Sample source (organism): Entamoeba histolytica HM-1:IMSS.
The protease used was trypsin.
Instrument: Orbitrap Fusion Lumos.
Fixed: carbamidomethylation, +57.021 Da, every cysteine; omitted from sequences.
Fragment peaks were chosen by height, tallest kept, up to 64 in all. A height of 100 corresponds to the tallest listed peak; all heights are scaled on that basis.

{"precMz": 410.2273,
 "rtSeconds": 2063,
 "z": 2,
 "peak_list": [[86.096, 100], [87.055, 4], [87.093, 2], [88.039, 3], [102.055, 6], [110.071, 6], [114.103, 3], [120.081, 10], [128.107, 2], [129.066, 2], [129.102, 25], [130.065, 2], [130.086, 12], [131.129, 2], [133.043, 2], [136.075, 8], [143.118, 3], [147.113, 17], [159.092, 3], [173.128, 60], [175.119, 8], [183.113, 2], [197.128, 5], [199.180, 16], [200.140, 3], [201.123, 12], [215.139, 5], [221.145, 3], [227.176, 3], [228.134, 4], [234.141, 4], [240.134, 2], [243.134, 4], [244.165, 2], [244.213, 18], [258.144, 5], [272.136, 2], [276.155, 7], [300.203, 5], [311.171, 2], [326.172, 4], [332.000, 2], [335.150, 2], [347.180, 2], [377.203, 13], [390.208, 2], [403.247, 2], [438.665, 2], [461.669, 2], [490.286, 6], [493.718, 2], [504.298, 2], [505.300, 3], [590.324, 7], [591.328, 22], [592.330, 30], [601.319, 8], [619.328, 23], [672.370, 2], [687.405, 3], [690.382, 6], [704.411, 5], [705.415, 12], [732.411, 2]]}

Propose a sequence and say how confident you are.
SLEITEK [98%]

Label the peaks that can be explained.
147.11 is y1; 276.16 is y2; 377.20 is y3; 490.29 is y4; 619.33 is y5; 732.41 is y6; 201.12 is b2; 129.10 is y1-H2O; 130.09 is y1-NH3; 258.14 is y2-H2O; 601.32 is y5-H2O; 183.11 is b2-H2O; 173.13 is a2; 197.13 is int IT-H2O; 215.14 is int IT; 243.13 is int LE; 86.10 is imm. L/I; 102.06 is imm. E

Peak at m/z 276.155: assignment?
The signal at m/z 276.155 is annotated y2: the last 2 residues (EK), charge 1+.

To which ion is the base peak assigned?
It is imm. L/I at m/z 86.096: the immonium ion of leucine or isoleucine.